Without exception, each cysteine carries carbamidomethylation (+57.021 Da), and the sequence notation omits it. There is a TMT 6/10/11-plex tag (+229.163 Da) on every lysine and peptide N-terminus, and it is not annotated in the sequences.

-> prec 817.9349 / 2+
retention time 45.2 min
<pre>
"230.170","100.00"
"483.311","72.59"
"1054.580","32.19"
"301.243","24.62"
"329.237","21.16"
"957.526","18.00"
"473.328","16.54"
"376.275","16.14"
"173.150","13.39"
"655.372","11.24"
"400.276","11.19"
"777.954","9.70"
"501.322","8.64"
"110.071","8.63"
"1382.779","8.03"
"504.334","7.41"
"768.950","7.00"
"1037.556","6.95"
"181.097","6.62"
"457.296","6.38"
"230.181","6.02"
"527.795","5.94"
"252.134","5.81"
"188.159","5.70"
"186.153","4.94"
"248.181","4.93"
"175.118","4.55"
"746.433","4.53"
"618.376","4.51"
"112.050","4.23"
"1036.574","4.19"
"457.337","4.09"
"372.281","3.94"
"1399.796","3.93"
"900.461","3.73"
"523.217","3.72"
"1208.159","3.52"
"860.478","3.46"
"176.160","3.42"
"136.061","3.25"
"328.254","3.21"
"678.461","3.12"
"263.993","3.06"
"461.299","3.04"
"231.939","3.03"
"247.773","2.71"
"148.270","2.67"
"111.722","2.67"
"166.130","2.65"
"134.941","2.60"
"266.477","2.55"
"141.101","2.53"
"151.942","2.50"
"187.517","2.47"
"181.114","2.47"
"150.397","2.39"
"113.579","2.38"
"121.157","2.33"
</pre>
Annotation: 376.275 = y1 +K, 504.334 = y2 +Q, 618.376 = y3 +N, 746.433 = y4 +Q, 860.478 = y5 +N, 957.526 = y6 +P, 1054.580 = y7 +P, 527.795 = y7++, 329.237 = b1 +V, 400.276 = b2 +A, 1037.556 = y7-NH3, 483.311 = b3-H3PO4, 301.243 = a1, 372.281 = a2, 768.950 = prec-H3PO4++, 230.170 = cleaved tag
Call: VAT[Phospho]PPNQNQK (very strong)
Mods: phosphorylation on T3
Calculated monoisotopic mass: 1633.8595 Da
Precursor mass error: -2.6 ppm
Share of listed intensity explained: 63%
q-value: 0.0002
Organism: Homo sapiens
Observed mass: 1633.855 Da
Residues the ladder does not order: none

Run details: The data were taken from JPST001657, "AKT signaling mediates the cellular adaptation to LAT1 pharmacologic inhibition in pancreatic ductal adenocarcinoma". Organism(s): Homo sapiens. Enzymatic digestion was performed using trypsin. The instrument in this experiment was Q Exactive.